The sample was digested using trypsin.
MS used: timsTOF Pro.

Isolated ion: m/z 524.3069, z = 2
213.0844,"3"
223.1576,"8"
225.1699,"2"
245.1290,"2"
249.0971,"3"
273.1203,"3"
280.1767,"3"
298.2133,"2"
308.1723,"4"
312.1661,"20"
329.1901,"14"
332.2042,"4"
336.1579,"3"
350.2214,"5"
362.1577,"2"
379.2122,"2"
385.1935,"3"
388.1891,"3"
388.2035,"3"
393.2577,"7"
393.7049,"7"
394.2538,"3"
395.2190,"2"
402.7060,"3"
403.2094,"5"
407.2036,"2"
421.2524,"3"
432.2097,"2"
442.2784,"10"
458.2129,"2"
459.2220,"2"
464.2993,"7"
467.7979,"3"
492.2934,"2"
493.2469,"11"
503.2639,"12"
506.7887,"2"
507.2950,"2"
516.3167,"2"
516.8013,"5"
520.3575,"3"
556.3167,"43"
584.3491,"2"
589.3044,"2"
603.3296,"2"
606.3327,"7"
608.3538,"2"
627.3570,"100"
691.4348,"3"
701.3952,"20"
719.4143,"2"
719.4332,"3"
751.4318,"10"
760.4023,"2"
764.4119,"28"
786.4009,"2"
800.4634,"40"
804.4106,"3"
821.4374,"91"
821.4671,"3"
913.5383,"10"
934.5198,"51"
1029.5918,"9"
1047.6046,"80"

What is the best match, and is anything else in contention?
ILGHANLPGR
How sure: secure

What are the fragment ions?
308.1723 (int LGH); 312.1661 (y3-NH3); 329.1901 (y3); 393.2577 (a4); 402.7060 (y8-NH3^2+); 421.2524 (b4); 442.2784 (y4); 464.2993 (a5); 492.2934 (b5); 556.3167 (y5); 589.3044 (b6-NH3); 606.3327 (b6); 627.3570 (y6); 701.3952 (b7-H2O); 719.4143 (b7); 764.4119 (y7); 804.4106 (y8-NH3); 821.4374 (y8); 934.5198 (y9); 1047.6046 (p)

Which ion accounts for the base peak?
That's y6 at m/z 627.3570, in other words the last 6 residues (ANLPGR), charge 1+.

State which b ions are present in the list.
b4, b5, b6 and b7.